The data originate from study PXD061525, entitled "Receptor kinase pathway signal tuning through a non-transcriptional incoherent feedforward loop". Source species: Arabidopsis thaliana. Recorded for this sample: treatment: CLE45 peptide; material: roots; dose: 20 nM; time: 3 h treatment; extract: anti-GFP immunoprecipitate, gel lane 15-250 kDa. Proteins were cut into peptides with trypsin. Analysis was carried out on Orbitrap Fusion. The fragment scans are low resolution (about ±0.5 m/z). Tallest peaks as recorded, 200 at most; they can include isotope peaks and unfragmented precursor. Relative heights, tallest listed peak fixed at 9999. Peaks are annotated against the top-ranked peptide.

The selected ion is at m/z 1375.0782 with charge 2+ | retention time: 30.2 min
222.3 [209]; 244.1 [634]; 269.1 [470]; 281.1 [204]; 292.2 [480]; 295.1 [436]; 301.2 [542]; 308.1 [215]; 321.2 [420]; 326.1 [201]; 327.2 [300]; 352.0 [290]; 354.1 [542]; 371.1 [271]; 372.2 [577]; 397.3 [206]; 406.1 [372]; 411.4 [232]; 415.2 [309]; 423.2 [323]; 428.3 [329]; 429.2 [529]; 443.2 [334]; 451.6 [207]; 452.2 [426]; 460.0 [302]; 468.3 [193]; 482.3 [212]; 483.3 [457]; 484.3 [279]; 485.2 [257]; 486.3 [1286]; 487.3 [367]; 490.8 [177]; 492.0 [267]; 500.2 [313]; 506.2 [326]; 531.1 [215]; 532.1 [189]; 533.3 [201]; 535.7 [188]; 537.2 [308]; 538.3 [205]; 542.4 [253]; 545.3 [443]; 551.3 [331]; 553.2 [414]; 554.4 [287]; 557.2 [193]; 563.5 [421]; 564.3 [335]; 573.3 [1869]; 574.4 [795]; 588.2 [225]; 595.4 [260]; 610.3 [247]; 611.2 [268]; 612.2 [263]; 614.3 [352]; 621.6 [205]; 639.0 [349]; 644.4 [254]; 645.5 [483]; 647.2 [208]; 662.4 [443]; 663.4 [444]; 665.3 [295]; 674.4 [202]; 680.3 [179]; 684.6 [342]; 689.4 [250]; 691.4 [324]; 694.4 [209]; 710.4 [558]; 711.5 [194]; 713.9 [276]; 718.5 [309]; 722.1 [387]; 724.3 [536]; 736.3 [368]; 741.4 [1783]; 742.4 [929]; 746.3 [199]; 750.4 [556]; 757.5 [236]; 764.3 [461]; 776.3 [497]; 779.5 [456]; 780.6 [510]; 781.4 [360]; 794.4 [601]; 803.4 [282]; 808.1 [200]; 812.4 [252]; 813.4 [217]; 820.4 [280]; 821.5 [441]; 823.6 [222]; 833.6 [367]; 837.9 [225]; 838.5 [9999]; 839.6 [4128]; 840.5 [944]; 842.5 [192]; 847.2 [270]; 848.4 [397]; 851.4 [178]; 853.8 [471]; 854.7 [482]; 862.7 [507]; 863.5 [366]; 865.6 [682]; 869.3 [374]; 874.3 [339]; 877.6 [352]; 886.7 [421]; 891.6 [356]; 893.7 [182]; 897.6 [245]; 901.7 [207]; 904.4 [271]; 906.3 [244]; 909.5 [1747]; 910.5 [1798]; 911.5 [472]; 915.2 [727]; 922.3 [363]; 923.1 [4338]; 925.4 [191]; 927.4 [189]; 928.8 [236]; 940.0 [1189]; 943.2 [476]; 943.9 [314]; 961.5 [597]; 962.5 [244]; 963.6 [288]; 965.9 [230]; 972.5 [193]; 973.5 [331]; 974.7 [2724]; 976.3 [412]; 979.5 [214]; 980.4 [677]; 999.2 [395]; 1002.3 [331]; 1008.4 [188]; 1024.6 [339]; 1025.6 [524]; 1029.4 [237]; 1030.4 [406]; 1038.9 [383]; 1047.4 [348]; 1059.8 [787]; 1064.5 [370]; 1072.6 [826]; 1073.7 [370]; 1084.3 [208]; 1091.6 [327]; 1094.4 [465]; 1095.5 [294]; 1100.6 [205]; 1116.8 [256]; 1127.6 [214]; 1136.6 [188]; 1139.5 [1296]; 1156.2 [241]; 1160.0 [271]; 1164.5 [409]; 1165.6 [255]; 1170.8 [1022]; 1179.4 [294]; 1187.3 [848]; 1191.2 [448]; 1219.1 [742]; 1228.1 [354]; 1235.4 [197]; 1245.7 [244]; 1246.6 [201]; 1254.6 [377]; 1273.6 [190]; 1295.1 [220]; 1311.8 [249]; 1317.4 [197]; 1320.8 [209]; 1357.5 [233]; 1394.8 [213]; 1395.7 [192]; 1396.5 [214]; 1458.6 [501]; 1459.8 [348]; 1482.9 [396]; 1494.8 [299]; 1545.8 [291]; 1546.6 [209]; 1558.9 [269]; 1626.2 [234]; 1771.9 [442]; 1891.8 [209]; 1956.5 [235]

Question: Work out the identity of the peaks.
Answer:
244.1,y2 +PK
301.2,y3 +G
372.2,y4 +A
429.2,y5 +G
486.3,y6 +G
573.3,y7 +S
644.4,y8 +A
741.4,y9 +P
838.5,y10 +P
909.5,y11 +A
1024.6,y12 +D
1139.5,y13 +D
1254.6,y14 +D
1458.6,y16 +GM[+15.9949]
295.1,b2 +MY
423.2,b3 +Q
551.3,b5 +GA
665.3,b7 +GG
794.4,b8 +E
922.3,b10 +AG
979.5,b11 +G
468.3,y6-18
533.3,b5-18
647.2,b7-18
776.3,b8-18
848.4,b9-17
904.4,b10-18
1187.3,b14-17
1273.6,b15-18
452.2,a4
487.3,y6 iso1
574.4,y7 iso1
742.4,y9 iso1
839.6,y10 iso1

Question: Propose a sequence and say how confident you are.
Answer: MYQGAGGEAGGPGASGM[+15.9949]DDDAPPASGGAGPK
Reliability: 99%

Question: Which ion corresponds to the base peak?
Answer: The ion y10 accounts for m/z 838.5: the last 10 residues (PPASGGAGPK), charge 1+.

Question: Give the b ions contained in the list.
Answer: b2, b3, b5, b7, b8, b10 and b11.

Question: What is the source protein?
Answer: Heat shock 70 kDa protein 1 (HSP70-1, P22953), residues 616 to 646 (not unique: other genes encoding it, 1).

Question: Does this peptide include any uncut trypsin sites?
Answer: Missed sites: 0.